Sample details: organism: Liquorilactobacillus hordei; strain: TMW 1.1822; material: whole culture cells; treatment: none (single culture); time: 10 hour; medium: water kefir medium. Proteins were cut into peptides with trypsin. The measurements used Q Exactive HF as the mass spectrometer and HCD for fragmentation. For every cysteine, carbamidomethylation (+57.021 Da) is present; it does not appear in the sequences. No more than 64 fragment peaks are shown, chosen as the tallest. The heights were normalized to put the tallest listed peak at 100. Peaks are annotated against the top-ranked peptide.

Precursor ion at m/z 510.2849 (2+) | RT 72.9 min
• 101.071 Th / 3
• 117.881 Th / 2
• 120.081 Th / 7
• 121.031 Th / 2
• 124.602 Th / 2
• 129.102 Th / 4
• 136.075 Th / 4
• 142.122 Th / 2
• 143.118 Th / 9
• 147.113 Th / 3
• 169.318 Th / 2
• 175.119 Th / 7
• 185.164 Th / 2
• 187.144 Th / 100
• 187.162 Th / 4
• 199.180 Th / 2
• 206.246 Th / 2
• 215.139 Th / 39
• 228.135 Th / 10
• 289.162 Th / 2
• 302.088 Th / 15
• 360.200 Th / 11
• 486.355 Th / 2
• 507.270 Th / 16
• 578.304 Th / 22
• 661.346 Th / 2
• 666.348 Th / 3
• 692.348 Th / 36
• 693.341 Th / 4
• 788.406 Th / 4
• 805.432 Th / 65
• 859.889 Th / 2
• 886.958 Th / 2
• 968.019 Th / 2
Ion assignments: 120.08 = imm F; 175.12 = y1; 187.14 = a2; 215.14 = b2; 228.14 = internal LN; 289.16 = y2; 360.20 = y3; 507.27 = y4; 578.30 = y5; 692.35 = y6; 788.41 = y7-NH3; 805.43 = y7
Leading candidate: TILNAFANR [99%]
PTMs: none; Formula: C45H74N14O13; Precursor mass error: -0.7 ppm; From protein: Protein tyrosine phosphatase (BSQ49_00540, A0A3S6QLX3); Protein positions: 186-194; Protein's organism: Liquorilactobacillus hordei; Measured neutral mass: 1018.555 Da; Residues whose order the peaks leave open: T1-I2